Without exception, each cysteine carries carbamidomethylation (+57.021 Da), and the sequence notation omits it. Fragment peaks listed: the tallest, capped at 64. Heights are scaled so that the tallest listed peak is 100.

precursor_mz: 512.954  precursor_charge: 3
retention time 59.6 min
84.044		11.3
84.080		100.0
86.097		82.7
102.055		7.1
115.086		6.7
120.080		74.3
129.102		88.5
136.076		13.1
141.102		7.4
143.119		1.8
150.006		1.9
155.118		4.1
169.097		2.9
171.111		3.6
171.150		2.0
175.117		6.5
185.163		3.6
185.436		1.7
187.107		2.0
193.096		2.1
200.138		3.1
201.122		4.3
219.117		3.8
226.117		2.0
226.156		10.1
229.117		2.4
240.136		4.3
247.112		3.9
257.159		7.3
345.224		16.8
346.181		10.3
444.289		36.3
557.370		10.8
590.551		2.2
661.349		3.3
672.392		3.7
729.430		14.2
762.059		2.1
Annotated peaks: 175.12 (y1) | 345.22 (y3) | 444.29 (y4) | 557.37 (y5) | 672.39 (y6) | 729.43 (y7) | 247.11 (b2) | 346.18 (b3) | 661.35 (b6) | 257.16 (y2-NH3) | 219.12 (a2) | 171.11 (int VA) | 201.12 (int VT) | 229.12 (int DI) | 86.10 (Imm-L/I) | 120.08 (Imm-F)
Potential peptides:
* M(ox)VVTLTFGDIVAVR	0.99
Molecular formula: C69H117N17O20S; Calculated monoisotopic mass: 1535.8382 Da; Bonds covered: 9 of 13; Protein match: Fatty acid-binding protein, brain (Fabp7, P51880); Taxon: Mus musculus; Neutral mass: 1535.840 Da

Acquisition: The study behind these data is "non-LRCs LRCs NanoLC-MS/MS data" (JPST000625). Material from Mus musculus was analysed. Recorded for this sample: material: neural progenitor cells (CD133+CD24–), lateral ganglionic eminence; genotype: Tet-on H2B-GFP transgenic; treatment: doxycycline pulse at E9.5; time: embryonic day 17.5. The peptides come from proteins digested with trypsin. Note that the instrument was Q Exactive.